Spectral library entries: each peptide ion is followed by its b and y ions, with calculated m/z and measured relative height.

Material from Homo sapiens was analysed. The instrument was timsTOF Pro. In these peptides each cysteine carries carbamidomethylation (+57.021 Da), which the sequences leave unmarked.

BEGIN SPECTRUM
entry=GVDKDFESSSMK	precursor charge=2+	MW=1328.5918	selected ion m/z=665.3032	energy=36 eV
• peak 365.185 92 "y3"
• peak 400.219 100 "b4"
• peak 452.217 32 "y4"
• peak 515.246 81 "b5"
• peak 539.249 34 "y5"
• peak 668.292 100 "y6"
• peak 815.360 57 "y7"
• peak 878.389 64 "b8"
• peak 930.387 60 "y8"
• peak 1058.482 53 "y9"
• peak 1173.509 56 "y10"
END SPECTRUM

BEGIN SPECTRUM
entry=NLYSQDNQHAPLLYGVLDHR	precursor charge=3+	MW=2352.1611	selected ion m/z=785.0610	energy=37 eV
• peak 228.134 44 "b2"
• peak 391.198 16 "b3"
• peak 427.205 35 "y3"
• peak 586.260 88 "b10++"
• peak 634.786 42 "b11++"
• peak 639.357 85 "y5"
• peak 695.883 100 "y12++"
• peak 696.379 40 "y6"
• peak 857.913 80 "b15++"
• peak 859.442 32 "y7"
• peak 874.447 59 "y15++"
• peak 938.477 46 "y16++"
• peak 981.993 85 "y17++"
• peak 1021.503 68 "b18++"
• peak 1063.524 63 "y18++"
• peak 1085.610 45 "y9"
• peak 1182.663 23 "y10"
• peak 1253.700 65 "y11"
• peak 1518.818 7 "y13"
END SPECTRUM

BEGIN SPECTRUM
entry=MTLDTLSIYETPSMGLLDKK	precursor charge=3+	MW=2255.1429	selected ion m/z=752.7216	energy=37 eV
• peak 233.095 40 "b2"
• peak 275.208 31 "y2"
• peak 390.235 32 "y3"
• peak 461.206 28 "b4"
• peak 494.778 100 "y9++"
• peak 503.319 27 "y4"
• peak 545.302 27 "y10++"
• peak 562.254 20 "b5"
• peak 609.824 44 "y11++"
• peak 616.403 27 "y5"
• peak 673.424 55 "y6"
• peak 675.338 26 "b6"
• peak 691.355 68 "y12++"
• peak 747.897 34 "y13++"
• peak 762.370 20 "b7"
• peak 791.413 80 "y14++"
• peak 804.465 27 "y7"
• peak 847.955 31 "y15++"
• peak 875.454 29 "b8"
• peak 891.497 24 "y8"
• peak 898.479 46 "y16++"
• peak 955.993 25 "y17++"
• peak 988.550 82 "y9"
• peak 1012.535 34 "y18++"
• peak 1038.518 31 "b9"
• peak 1063.058 38 "y19++"
• peak 1089.597 45 "y10"
• peak 1167.560 19 "b10"
• peak 1218.640 25 "y11"
• peak 1381.703 19 "y12"
END SPECTRUM

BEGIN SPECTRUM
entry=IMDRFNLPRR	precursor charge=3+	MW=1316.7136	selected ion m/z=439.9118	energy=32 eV
• peak 401.738 75 "y6++"
• peak 428.273 35 "y3"
• peak 516.260 100 "b4"
• peak 541.357 98 "y4"
• peak 602.822 60 "y9++"
• peak 655.400 85 "y5"
• peak 777.371 39 "b6"
END SPECTRUM

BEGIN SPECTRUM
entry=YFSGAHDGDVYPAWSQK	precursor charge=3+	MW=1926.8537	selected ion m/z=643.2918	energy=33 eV
• peak 362.203 36 "y3"
• peak 525.220 84 "b10++"
• peak 526.230 83 "b5"
• peak 548.283 41 "y4"
• peak 619.320 80 "y5"
• peak 663.289 51 "b6"
• peak 701.823 100 "y12++"
• peak 716.373 64 "y6"
• peak 778.315 36 "b7"
• peak 809.368 56 "y15++"
• peak 835.337 57 "b8"
• peak 879.436 40 "y7"
• peak 882.902 69 "y16++"
• peak 950.364 71 "b9"
• peak 1049.432 39 "b10"
• peak 1093.531 44 "y9"
• peak 1212.496 79 "b11"
END SPECTRUM

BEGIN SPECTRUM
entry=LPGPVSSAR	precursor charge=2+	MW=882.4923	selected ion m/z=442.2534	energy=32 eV
• peak 268.166 33 "b3"
• peak 333.188 22 "y3"
• peak 420.220 53 "y4"
• peak 519.289 47 "y5"
• peak 616.341 34 "y6"
• peak 638.351 45 "b7"
• peak 673.363 100 "y7"
• peak 770.416 51 "y8"
END SPECTRUM

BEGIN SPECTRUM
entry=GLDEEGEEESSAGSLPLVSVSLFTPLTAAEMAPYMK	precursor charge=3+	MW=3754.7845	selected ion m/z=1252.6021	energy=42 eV
• peak 538.269 72 "y4"
• peak 609.307 84 "y5"
• peak 661.828 75 "y12++"
• peak 730.289 59 "b7"
• peak 740.347 61 "y6"
• peak 869.390 69 "y7"
• peak 885.944 98 "y16++"
• peak 935.478 11 "y17++"
• peak 940.427 58 "y8"
• peak 1011.464 42 "y9"
• peak 1133.597 81 "y21++"
• peak 1162.438 65 "b11"
• peak 1190.139 100 "y22++"
• peak 1233.475 36 "b12"
• peak 1290.497 35 "b13"
• peak 1322.648 22 "y12"
• peak 1490.613 63 "b15"
END SPECTRUM

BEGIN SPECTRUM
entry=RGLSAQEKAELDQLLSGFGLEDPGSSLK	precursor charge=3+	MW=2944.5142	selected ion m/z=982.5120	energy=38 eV
• peak 347.229 60 "y3"
• peak 588.335 68 "y6"
• peak 592.325 43 "b11++"
• peak 613.342 100 "b6"
• peak 649.839 87 "b12++"
• peak 703.362 32 "y7"
• peak 713.868 44 "b13++"
• peak 742.384 29 "b7"
• peak 770.410 32 "b14++"
• peak 826.952 42 "b15++"
• peak 832.405 62 "y8"
• peak 870.479 41 "b8"
• peak 941.516 55 "b9"
• peak 945.489 48 "y9"
• peak 1057.566 72 "b20++"
• peak 1149.579 41 "y11"
• peak 1179.600 55 "b22++"
• peak 1183.643 40 "b11"
• peak 1206.600 62 "y12"
END SPECTRUM

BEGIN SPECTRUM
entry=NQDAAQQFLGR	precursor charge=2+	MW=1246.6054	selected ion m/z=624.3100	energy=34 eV
• peak 243.109 39 "b2"
• peak 345.224 100 "y3"
• peak 358.136 54 "b3"
• peak 492.293 45 "y4"
• peak 620.352 69 "y5"
• peak 748.410 61 "y6"
• peak 819.447 59 "y7"
• peak 890.484 9 "y8"
• peak 1005.511 71 "y9"
• peak 1016.480 37 "b9"
• peak 1133.570 33 "y10"
END SPECTRUM

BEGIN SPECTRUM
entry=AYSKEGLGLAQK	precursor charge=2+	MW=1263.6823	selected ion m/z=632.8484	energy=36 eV
• peak 346.208 76 "y3"
• peak 516.314 48 "y5"
• peak 579.277 10 "b5"
• peak 686.420 100 "y7"
• peak 815.462 57 "y8"
• peak 919.488 66 "b9"
• peak 943.557 9 "y9"
• peak 990.525 50 "b10"
• peak 1030.589 42 "y10"
END SPECTRUM

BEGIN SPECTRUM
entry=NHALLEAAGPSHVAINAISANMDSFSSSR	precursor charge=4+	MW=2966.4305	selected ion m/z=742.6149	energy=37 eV
• peak 549.314 80 "b5"
• peak 670.315 77 "y6"
• peak 678.357 14 "b6"
• peak 741.397 100 "b15++"
• peak 785.342 55 "y7"
• peak 833.937 83 "b17++"
• peak 916.383 63 "y8"
• peak 1030.426 47 "y9"
• peak 1188.495 60 "y11"
• peak 1368.702 44 "b14"
END SPECTRUM